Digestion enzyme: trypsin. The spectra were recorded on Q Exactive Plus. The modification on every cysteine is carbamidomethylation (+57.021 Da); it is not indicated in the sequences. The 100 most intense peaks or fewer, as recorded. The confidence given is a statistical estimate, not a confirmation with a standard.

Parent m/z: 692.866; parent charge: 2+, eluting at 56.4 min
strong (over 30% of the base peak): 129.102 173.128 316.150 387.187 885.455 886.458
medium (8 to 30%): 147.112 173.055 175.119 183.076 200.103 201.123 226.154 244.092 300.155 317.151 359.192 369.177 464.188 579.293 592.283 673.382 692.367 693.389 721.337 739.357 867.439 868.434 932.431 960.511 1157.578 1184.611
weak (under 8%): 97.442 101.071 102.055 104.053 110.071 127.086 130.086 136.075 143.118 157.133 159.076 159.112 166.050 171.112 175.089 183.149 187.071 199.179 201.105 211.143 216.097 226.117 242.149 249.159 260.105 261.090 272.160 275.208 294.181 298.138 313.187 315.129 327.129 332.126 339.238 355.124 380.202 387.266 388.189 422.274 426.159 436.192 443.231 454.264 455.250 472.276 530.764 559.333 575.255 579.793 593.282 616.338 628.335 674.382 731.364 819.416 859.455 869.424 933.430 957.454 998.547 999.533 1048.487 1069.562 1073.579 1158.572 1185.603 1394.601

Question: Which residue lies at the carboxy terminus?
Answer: K (lysine).

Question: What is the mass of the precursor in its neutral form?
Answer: From (m/z − 1.00728) × 2 we get 1383.717 Da.

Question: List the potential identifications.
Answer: SLDAIPDNHKFK, very high

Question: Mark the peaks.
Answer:
110.071 imm. H
129.102 y1-H2O
130.086 y1-NH3
147.112 y1
159.076 int(DA-CO)
173.128 a2
183.149 int(IP-CO)
187.071 int(DA)
201.123 b2
211.143 int(IP)
294.181 y2
298.138 b3-H2O
300.155 int(LDA)
316.150 b3
317.151 b3+i
327.129 int(PDN)
359.192 a4
369.177 b4-H2O
380.202 int(NHK)
387.187 b4
388.189 b4+i
422.274 y3
443.231 y7(2+)
464.188 int(PDNH)
559.333 y4
592.283 int(PDNHK)
593.282 int(PDNHK)+i
673.382 y5
674.382 y5+i
867.439 y7-H2O
868.434 y7-NH3
885.455 y7
886.458 y7+i
998.547 y8
1184.611 y10

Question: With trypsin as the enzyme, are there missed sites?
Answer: Number missed: 1, directly after K10.

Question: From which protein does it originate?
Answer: F-actin-capping protein subunit beta (Capzb, P47757), residues 245 to 256.

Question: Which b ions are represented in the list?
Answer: b2, b3 and b4.

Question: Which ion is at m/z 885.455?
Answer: The peak at m/z 885.455 is assigned to y7, which represents the last 7 residues (PDNHKFK), charge 1+.